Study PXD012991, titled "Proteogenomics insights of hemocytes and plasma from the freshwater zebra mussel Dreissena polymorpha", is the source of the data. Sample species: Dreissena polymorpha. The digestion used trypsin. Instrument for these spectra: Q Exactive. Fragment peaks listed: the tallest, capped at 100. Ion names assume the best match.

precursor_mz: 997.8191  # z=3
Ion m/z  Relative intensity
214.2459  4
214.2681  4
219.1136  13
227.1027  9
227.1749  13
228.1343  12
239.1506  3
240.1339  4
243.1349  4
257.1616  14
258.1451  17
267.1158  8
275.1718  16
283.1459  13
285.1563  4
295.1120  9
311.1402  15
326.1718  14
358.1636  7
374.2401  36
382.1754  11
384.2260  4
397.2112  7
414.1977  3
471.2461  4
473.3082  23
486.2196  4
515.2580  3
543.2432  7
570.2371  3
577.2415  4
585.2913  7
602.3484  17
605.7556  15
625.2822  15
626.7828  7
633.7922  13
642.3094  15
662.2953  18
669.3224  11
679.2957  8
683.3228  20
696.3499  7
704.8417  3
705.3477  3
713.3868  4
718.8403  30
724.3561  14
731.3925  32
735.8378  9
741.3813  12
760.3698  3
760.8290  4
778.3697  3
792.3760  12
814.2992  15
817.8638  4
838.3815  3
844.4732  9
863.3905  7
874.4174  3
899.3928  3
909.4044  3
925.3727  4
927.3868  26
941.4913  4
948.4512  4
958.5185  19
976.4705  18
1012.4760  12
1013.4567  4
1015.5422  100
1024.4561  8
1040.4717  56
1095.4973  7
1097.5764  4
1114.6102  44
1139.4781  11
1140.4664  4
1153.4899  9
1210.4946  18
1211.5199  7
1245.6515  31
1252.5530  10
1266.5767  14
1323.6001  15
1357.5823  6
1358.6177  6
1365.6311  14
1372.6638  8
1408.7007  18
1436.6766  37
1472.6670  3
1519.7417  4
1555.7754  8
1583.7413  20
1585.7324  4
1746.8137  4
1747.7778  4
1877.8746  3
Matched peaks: 219.1136 -> internal AF | 227.1027 -> internal PE | 227.1749 -> b2 | 228.1343 -> internal NI | 243.1349 -> internal IE | 257.1616 -> y2-H2O | 258.1451 -> y2-NH3 | 267.1158 -> internal YM-CO | 275.1718 -> y2 | 283.1459 -> internal FY-CO | 285.1563 -> internal GNI | 295.1120 -> internal YM | 311.1402 -> internal FY | 326.1718 -> internal PEV | 358.1636 -> internal EEV | 374.2401 -> y3 | 382.1754 -> internal AFY | 384.2260 -> internal VGNI | 397.2112 -> internal PEVA | 414.1977 -> internal GNIE | 471.2461 -> y8-NH3++ | 473.3082 -> y4 | 486.2196 -> internal NIEE | 602.3484 -> y5 | 633.7922 -> b11++ | 683.3228 -> b12++ | 696.3499 -> y12-NH3++ | 713.3868 -> y6-H2O | 718.8403 -> b13++ | 731.3925 -> y6 | 792.3760 -> b14++ | 844.4732 -> y7 | 863.3905 -> b8-CH4SO | 899.3928 -> a8 | 927.3868 -> b8 | 941.4913 -> y8-NH3 | 958.5185 -> y8 | 976.4705 -> b9-CH4SO | 1012.4760 -> a9 | 1015.5422 -> y9 | 1040.4717 -> b9 | 1097.5764 -> y10-NH3 | 1114.6102 -> y10 | 1245.6515 -> y11 | 1266.5767 -> b11 | 1365.6311 -> b12 | 1408.7007 -> y12 | 1436.6766 -> b13 | 1519.7417 -> b14-CH4SO | 1555.7754 -> y13 | 1583.7413 -> b14 | 1746.8137 -> b15
Shortlist:
#1 ILDGEM[Oxidation]DHIPEVAFYMVGNIEEVVQK (near certain, 99%)
Modified residues: oxidation on M6 | Error: -1.7 ppm | Share of listed intensity explained: 71% | Bonds covered: 17 of 25 | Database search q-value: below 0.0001 | Protein: ATP synthase subunit beta (DPMN_063231, A0A9D4HJY7) | Position in protein: 489-514 | Species: Dreissena polymorpha